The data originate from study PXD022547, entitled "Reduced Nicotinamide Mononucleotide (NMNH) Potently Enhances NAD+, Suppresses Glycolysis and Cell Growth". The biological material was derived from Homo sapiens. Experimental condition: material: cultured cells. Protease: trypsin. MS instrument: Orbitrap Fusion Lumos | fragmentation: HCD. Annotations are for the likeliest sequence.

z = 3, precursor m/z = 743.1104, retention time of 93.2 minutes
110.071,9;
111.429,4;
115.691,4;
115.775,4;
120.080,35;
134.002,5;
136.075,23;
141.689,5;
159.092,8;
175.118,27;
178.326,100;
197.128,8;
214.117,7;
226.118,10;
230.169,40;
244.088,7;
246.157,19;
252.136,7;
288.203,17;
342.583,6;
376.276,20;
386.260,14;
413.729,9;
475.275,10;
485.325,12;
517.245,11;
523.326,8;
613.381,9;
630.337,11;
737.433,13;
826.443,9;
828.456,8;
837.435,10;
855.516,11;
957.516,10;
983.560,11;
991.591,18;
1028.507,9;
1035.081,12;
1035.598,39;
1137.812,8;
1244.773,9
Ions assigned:
175.118: y_1
230.169: tag ion
246.157: y_2
386.260: b_2
485.325: b_3
523.326: y_7(2+)
613.381: b_4
737.433: parent-NH3(3+)
855.516: b_6
983.560: b_7
991.591: b_14(2+)
1244.773: y_9
Best match: [TMT6plex]-GVVQELQQAISK[TMT6plex]LEAR [firm]
Mods: a TMT 6/10/11-plex tag on the N-terminus and a TMT 6/10/11-plex tag on K12
Formula: C92[13C]8H173N25[15N]2O29
Calculated mass: 2226.3102 Da
Precursor mass error: -0.4 ppm
Share of listed intensity explained: 31%
Bond coverage: 8 of 15
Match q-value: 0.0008
Protein: Elongation factor 1-delta (EEF1D, P29692)
Residues whose order the peaks leave open: G1-V2, E5-L6, Q8-A9, I10-E14